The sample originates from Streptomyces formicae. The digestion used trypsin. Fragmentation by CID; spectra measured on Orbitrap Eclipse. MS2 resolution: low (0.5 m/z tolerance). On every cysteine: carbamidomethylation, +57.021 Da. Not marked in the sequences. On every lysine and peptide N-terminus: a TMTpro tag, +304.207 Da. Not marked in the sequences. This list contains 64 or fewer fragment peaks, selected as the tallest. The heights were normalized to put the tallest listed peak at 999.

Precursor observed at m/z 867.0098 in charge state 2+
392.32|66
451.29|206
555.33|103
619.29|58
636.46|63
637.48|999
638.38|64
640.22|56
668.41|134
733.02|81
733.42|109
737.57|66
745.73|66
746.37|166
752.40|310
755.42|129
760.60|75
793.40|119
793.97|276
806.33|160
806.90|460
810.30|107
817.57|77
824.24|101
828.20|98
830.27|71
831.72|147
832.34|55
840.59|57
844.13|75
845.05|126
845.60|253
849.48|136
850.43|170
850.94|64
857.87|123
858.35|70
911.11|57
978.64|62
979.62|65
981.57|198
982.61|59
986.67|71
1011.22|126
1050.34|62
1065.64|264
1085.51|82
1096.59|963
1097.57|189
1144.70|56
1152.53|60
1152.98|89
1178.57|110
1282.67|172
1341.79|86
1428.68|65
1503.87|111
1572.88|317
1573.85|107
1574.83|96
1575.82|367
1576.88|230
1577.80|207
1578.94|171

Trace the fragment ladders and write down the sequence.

The precursor ion (m/z 867.0098, charge 2+) has a neutral mass of 1732.005 Da.

For the y series, read from the C-terminus and start from water plus a proton (19.018):
y1 451.29: +432.27 = K(+304.21)
y2 637.48: +186.19 = W
y3 752.40: +114.92 = D
y5 978.64: +226.24 = maybe E + P, or L/I + L/I; order not shown
y6 1065.64: +87.00 = S
y7 1178.57: +112.93 = L/I
y8 1341.79: +163.22 = Y
Mass difference, last y ion to MH+: 391.22 = S with the terminal +304.21

The b ions, taken from the N-terminus, build up from a proton (1.007):
b1 392.32: +391.31 = S with the terminal +304.21
b2 555.33: +163.01 = Y
b3 668.41: +113.08 = L/I
b4 755.42: +87.01 = S
b6 981.57: +226.15 = maybe E + P, or L/I + L/I; order not shown
b7 1096.59: +115.02 = D
b8 1282.67: +186.08 = W
Delta mass, final b ion to full peptide (MH+ minus water): 432.33 = K(+304.21)

Reading, N- to C-terminus: SYLS[gap 226.15]DWK (unresolved stretches are given as masses). L = Leu or Ile.

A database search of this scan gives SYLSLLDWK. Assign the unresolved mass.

LL weighs 226.168, for the gap of 226.15.
The peptide's calculated mass is 1732.006 Da.

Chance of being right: 99%
Peak identities:
y1 451.29
y2 637.48
y3 752.40
y5 978.64
y6 1065.64
y7 1178.57
y8 1341.79
b1 392.32
b2 555.33
b3 668.41
b4 755.42
b6 981.57
b7 1096.59
b8 1282.67
y2-H2O 619.29
b5-H2O 850.43
a5 840.59
parent-H2O^2 857.87
y2 M+1 638.38
b6 M+1 982.61
b7 M+1 1097.57